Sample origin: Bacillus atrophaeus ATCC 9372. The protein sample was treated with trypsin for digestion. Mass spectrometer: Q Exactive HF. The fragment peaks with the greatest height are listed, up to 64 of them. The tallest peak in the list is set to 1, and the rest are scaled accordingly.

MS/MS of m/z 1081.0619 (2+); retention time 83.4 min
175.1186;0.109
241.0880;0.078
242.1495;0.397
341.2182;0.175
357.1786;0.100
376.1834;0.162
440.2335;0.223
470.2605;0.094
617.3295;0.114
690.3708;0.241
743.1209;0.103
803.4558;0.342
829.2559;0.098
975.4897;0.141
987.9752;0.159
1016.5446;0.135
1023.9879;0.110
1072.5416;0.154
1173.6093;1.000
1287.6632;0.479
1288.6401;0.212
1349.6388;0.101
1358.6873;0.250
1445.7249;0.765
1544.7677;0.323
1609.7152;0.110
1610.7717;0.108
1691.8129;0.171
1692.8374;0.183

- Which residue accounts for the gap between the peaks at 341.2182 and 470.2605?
  The observed gap, 129.0423, agrees with the residue mass of glutamate (E), 129.0426.

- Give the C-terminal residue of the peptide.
  Arginine, R.

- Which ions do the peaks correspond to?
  {"y(1)": 175.1186, "y(4)": 440.2335, "y(6)": 690.3708, "y(7)": 803.4558, "y(11)": 1173.6093, "y(12)": 1287.6632, "y(13)": 1358.6873, "y(14)": 1445.7249, "y(15)": 1544.7677, "b(2)": 242.1495, "b(3)": 341.2182, "b(4)": 470.2605, "b(5)": 617.3295, "prec-NH3²⁺": 1072.5416, "internal QVE": 357.1786, "internal VEF": 376.1834}

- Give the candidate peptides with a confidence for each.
  IQVEFVSANPTGDLHLGHAR (confidence 0.99)

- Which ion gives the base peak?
  m/z 1173.6093 corresponds to y(11), i.e. the last 11 residues (PTGDLHLGHAR), charge 1+.